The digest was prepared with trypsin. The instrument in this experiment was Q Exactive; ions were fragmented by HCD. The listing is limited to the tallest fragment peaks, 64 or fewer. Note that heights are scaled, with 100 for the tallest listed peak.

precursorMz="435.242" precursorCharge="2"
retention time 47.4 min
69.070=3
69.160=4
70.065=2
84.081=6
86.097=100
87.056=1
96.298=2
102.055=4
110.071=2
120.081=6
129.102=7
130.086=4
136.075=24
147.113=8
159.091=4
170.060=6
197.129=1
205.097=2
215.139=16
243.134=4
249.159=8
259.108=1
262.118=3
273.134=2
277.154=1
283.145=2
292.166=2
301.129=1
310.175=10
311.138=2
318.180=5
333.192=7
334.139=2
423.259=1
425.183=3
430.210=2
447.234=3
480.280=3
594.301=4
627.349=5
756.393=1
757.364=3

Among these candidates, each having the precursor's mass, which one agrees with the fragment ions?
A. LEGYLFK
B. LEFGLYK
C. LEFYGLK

Candidate B.

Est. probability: 99%
Labelled peaks: 84.081 imm(K-NH3), 86.097 imm(L/I), 102.055 imm(E), 120.081 imm(F), 129.102 y(1)-H2O, 130.086 y(1)-NH3, 136.075 imm(Y), 147.113 y(1), 205.097 int(FG), 215.139 a(2), 243.134 b(2), 249.159 int(LY-CO), 277.154 int(LY), 292.166 y(2)-H2O, 310.175 y(2), 318.180 int(FGL), 334.139 int(EFG), 423.259 y(3), 480.280 y(4), 627.349 y(5), 756.393 y(6)